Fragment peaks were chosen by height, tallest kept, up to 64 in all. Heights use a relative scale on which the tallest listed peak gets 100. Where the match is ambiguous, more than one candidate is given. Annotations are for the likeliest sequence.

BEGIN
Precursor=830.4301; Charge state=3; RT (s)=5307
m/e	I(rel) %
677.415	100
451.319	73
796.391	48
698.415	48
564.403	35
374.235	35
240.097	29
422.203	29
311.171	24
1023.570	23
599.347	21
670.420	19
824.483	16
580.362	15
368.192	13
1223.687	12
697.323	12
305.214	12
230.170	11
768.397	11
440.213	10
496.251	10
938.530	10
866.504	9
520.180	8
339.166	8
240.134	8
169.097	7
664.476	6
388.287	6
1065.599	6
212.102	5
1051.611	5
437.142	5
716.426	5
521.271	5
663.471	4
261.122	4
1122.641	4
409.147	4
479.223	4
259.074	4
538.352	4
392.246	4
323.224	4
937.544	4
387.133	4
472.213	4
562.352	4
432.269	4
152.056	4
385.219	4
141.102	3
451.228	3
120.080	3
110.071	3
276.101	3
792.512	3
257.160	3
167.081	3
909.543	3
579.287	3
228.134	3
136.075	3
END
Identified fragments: {"y1": 451.319, "y2": 580.362, "y3": 677.415, "y4": 824.483, "y5": 938.530, "y6": 1051.611, "b1": 472.213, "b3": 697.323, "b4": 796.391, "y2-H2O": 562.352, "b3-H3PO4": 599.347, "b4-H3PO4": 698.415, "b6-H3PO4": 866.504, "b7-H3PO4": 937.544, "b8-H3PO4": 1065.599, "a4": 768.397, "PA-CO internal": 141.102, "PA internal": 169.097, "QV internal": 228.134, "PAA internal": 240.134, "QM[+15.9949] internal": 276.101, "PAAQ internal": 368.192, "PAAQQ internal": 496.251, "F immonium": 120.080, "tag ion": 305.214}
Sequence: [+304.2071]-S[+79.9663]PQVPAAQQM[+15.9949]LNFPEK[+304.2071]
ID confidence: confident, 99%
Mass error: +0.1 ppm
Intensity explained: 56%
Backbone bonds with an ion: 9 of 15
Taxon: Mus musculus

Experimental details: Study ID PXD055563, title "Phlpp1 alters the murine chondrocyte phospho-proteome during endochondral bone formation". In terms of species, the sample is from Mus musculus. The sample: material: chondrocytes; extract: phosphopeptide enriched (Fe-NTA); fraction: 02. Proteins were subjected to digestion with trypsin. The mass spectrometer was Orbitrap Fusion Lumos.